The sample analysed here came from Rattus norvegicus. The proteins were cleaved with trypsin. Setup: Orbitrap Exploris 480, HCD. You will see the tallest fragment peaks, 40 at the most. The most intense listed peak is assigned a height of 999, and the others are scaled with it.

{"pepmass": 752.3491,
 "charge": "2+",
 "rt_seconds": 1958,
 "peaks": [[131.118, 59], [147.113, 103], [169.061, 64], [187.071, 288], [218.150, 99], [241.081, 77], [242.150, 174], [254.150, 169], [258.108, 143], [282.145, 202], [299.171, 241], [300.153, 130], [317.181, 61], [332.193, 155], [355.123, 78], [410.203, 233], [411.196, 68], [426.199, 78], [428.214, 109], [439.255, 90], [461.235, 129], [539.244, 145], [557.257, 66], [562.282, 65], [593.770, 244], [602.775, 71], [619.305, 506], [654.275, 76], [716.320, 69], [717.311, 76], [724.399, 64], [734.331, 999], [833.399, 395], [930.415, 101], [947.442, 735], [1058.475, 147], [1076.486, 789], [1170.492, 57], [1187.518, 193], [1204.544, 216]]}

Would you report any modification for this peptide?
None to report.

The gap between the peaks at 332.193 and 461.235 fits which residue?
Taking the difference yields 129.042, in agreement with glutamate (E), residue mass 129.043.

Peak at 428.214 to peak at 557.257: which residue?
The two peaks differ by 129.043; this matches glutamate (E), residue mass 129.043.

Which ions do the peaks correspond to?
y1 +K 147.113
y2 +A 218.150
y3 +N 332.193
y4 +E 461.235
y5 +T 562.282
y6 +G 619.305
y7 +D 734.331
y8 +V 833.399
y9 +N 947.442
y10 +E 1076.486
y11 +Q 1204.544
y11++ 602.775
b2 +EG 187.071
b3 +L 300.153
b4 +Q 428.214
b5 +E 557.257
y7-H2O 716.320
y7-NH3 717.311
y9-NH3 930.415
y10-H2O 1058.475
y11-NH3 1187.518
y11-H2O++ 593.770
b2-H2O 169.061
b3-H2O 282.145
b4-H2O 410.203
b5-H2O 539.244
b6-NH3 654.275
LQ internal 242.150
QE internal 258.108
GLQ internal 299.171

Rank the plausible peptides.
EGLQENVDGTENAK
Probability correct: 99%

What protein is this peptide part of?
Solute carrier organic anion transporter family member 1A3 (Slco1a3, P70502), residues 273 to 286; the same sequence is also encoded elsewhere (other genes: 3).

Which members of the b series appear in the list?
b2, b3, b4 and b5.

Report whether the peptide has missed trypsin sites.
No, none.

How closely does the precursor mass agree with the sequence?
Theory gives m/z 752.3497; the error is then -0.8 ppm.